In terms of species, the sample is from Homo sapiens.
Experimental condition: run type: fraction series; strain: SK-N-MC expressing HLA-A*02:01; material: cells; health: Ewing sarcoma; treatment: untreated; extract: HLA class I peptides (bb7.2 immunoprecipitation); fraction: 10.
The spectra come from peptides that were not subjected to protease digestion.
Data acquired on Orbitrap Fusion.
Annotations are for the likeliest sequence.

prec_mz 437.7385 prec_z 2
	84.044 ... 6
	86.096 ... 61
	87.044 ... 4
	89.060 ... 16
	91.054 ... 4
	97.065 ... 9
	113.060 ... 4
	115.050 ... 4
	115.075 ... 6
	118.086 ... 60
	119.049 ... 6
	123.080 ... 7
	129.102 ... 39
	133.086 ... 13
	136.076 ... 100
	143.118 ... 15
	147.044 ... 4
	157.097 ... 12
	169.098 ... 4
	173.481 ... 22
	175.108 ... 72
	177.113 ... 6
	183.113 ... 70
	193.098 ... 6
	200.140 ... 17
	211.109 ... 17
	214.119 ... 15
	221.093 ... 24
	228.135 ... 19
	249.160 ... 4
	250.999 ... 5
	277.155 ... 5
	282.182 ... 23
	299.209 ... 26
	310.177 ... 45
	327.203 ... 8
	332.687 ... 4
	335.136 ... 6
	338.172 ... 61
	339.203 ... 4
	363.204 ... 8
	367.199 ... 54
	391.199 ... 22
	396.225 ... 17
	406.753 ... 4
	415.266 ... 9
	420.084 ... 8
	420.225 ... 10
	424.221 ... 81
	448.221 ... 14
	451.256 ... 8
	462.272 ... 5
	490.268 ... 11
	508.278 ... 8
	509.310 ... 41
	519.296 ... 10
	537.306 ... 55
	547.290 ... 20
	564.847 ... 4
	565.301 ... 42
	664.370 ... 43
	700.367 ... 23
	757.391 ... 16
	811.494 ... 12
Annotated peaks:
  84.04 a1
  86.10 imm L/I
  115.05 internal GG
  118.09 y1
  136.08 imm Y
  157.10 y2-H2O
  175.11 y2
  183.11 a2
  193.10 b2-H2O
  211.11 b2
  214.12 internal VGG
  221.09 internal YG
  228.14 internal GGI
  249.16 internal IY-CO
  277.16 internal IY
  282.18 a3
  310.18 b3
  327.20 internal VGGI
  338.17 y3
  339.20 a4
  367.20 b4
  391.20 internal GGIY
  396.23 a5
  424.22 b5
  451.26 y4
  508.28 y5
  509.31 a6
  519.30 b6-H2O
  537.31 b6
  565.30 y6
  664.37 y7
  700.37 b7
  757.39 b8
Putative peptide: [Gln->pyro-Glu]-QVVGGIYGV
Probability correct: 0.99
Modifications: cyclisation to pyroglutamate on the N-terminus; Elemental formula: C41H63N9O12; Theoretical neutral mass: 873.4596 Da; Error: +3.2 ppm; Intensity explained: 76%; Protein: Elongation factor 2 (EEF2, P13639); Residues: 754-762; Precursor neutral mass: 873.462 Da